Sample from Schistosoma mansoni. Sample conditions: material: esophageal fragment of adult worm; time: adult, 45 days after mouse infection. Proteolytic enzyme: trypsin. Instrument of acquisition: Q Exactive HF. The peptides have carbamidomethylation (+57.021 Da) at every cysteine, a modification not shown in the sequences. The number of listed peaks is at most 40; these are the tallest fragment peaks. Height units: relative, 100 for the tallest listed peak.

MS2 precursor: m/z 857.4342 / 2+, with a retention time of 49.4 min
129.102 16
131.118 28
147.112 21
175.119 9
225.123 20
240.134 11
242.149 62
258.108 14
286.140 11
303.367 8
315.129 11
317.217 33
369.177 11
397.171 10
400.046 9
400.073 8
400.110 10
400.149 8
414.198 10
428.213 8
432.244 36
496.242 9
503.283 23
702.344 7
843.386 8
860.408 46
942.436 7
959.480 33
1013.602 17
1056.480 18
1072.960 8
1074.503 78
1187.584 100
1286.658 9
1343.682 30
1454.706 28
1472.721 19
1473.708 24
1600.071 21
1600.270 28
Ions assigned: 147.112 y1; 317.217 y3; 432.244 y4; 503.283 y5; 860.408 y8; 959.480 y9; 1074.503 y10; 1187.584 y11; 1286.658 y12; 1343.682 y13; 1472.721 y14; 242.149 b2; 428.213 b4; 129.102 y1-H2O; 843.386 y8-NH3; 1454.706 y14-H2O; 225.123 b2-NH3; 258.108 int(QE); 286.140 int(EGV); 315.129 int(QEG); 414.198 int(QEGV)
Peptide call: IQEGVLDVNNEAN(+0.98)GIK (confident)
Modified residues: deamidation on N13; Mass error: -2.5 ppm; Intensity explained: 71%; Protein: Putative rab-2,4,14 (G4VRU0); Protein positions: 171-186; Taxon: Schistosoma mansoni